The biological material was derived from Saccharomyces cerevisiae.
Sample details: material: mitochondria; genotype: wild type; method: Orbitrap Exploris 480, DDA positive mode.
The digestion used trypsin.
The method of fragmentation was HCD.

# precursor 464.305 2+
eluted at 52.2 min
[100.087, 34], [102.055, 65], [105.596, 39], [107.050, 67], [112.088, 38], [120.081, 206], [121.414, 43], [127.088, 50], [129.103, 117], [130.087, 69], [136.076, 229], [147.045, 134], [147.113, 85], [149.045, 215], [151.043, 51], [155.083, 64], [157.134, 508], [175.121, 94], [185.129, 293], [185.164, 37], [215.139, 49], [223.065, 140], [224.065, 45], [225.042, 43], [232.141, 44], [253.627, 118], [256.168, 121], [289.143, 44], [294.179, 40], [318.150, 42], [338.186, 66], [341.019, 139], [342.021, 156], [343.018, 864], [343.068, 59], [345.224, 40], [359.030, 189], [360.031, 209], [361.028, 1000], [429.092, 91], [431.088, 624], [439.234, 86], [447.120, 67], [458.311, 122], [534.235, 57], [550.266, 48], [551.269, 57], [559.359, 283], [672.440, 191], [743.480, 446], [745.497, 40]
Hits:
1. AIAITLIGR | very strong
Modified residues: none; Theoretical neutral mass: 926.5913 Da; Intensity explained: 27%; Bond coverage: 7 of 8; Organism: Saccharomyces cerevisiae; Measured neutral mass: 926.595 Da
Marked peaks:
| m/z | ion |
|---|---|
| 175.121 | y1 |
| 232.141 | y2 |
| 345.224 | y3 |
| 458.311 | y4 |
| 559.359 | y5 |
| 672.440 | y6 |
| 743.480 | y7 |
| 185.129 | b2 |
| 256.168 | b3 |
| 157.134 | a2 |
| 112.088 | R-NH3 immonium |